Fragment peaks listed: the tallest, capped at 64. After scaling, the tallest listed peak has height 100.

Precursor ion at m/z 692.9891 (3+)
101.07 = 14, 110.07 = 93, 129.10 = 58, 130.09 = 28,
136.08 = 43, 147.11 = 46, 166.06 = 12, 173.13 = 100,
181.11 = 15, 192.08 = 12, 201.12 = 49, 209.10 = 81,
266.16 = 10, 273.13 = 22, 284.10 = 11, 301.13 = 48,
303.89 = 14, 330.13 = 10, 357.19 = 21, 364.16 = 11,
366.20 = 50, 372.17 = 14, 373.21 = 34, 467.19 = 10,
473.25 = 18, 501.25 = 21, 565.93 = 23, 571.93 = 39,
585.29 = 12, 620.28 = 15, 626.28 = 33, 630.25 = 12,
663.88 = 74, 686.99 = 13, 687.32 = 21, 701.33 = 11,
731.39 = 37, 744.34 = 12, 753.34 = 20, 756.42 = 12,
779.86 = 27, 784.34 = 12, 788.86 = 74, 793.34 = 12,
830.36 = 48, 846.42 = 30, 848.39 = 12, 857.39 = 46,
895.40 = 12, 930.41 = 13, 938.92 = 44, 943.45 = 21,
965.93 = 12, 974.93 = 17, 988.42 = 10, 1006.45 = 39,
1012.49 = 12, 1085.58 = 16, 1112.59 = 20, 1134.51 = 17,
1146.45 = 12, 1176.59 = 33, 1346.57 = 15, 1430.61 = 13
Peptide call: TVYHAEEIQC(cam)N(deam)GRSFHK
Posterior probability: 99%
Chemical formula: C89H133N27O29S
Precursor mass error: -1.4 ppm
Explained intensity: 76%
Cleavages seen: 11 of 16
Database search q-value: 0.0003
Species: Homo sapiens
Order not shown by the fragments: T1-V2, G12-H16
Annotated peaks: 101.07 = Imm-Q, 110.07 = Imm-H, 129.10 = y1-H2O+, 130.09 = y1-NH3+, 136.08 = Imm-Y, 147.11 = y1+, 173.13 = a2+, 181.11 = int. HA-CO, 201.12 = b2+, 209.10 = int. HA, 266.16 = y2-H2O+, 273.13 = int. YH-CO, 301.13 = int. YH, 330.13 = int. AEE, 357.19 = y6-H2O++, 366.20 = y6++, 372.17 = int. YHA, 467.19 = int. HAEE, 473.25 = a4+, 501.25 = b4+, 571.93 = y14+++, 626.28 = y15+++, 686.99 = precursor-H2O+++, 687.32 = precursor-NH3+++, 701.33 = b6+, 731.39 = y6+, 744.34 = y12-H2O++, 753.34 = y12++, 779.86 = y13-H2O++, 788.86 = y13++, 830.36 = b7+, 846.42 = y7+, 848.39 = y14-H2O++, 857.39 = y14++, 930.41 = y15-NH3++, 938.92 = y15++, 943.45 = b8+, 965.93 = b16++, 1006.45 = y8+, 1134.51 = y9+, 1346.57 = b11+

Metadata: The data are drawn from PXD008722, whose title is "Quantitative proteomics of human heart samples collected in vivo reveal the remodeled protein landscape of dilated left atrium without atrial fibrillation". This sample is of Homo sapiens origin. Sample conditions: material: right atrium biopsy; clinical group: mitral valve regurgitation; fraction: 1. Cleaved with trypsin. Fragmentation by HCD; spectra measured on Q Exactive.